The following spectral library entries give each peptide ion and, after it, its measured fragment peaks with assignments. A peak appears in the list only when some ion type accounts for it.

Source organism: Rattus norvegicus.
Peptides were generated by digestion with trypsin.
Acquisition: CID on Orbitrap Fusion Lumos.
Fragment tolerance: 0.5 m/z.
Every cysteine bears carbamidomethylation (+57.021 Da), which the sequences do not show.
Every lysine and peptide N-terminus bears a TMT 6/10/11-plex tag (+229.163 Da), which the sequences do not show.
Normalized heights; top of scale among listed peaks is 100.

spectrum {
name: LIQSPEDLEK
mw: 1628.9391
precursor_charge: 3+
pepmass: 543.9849
Product m/z Int.        annotation
-----------------------------------
367.36      5           y4^2
376.27      100         y1
377.24      13          y1 iso1
449.43      6           b6^2
456.29      7           b2
471.24      6           y6-H2O^2
480.46      20          y6^2
497.97      16          b7-H2O^2
505.29      93          y2
506.56      59          b7^2
524.10      10          y7^2
538.19      7           p-H2O^3
554.54      8           b8-H2O^2
563.34      57          b8^2
584.35      17          b3
585.32      5           b3 iso1
628.14      68          b9^2
671.36      27          b4
672.34      8           b4 iso1
733.33      5           y4
897.51      5           b6
1012.55     22          b7
1013.53     15          b7 iso1
}
Confidence: 0.99

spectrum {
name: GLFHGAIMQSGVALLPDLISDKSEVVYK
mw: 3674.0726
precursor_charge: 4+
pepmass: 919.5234
Product m/z Int.        annotation
-----------------------------------
406.83      6           b6^2
592.99      6           b9^2
636.50      5           b10^2
656.01      8           y7^2 or b11-H2O^2
665.13      9           b11^2
714.61      16          b12^2
750.07      34          b13^2 or y16^3
797.59      3           b14-H2O^2
806.72      35          b14^2
813.75      4           y10^2
863.26      51          b15^2
976.37      100         y13^2
980.35      5           b24^3
1032.95     24          y14^2
1089.46     20          y15^2
1124.93     28          y16^2
1202.96     9           y18^2
1246.56     10          y19^2
1310.85     6           y7
}
Confidence: 0.99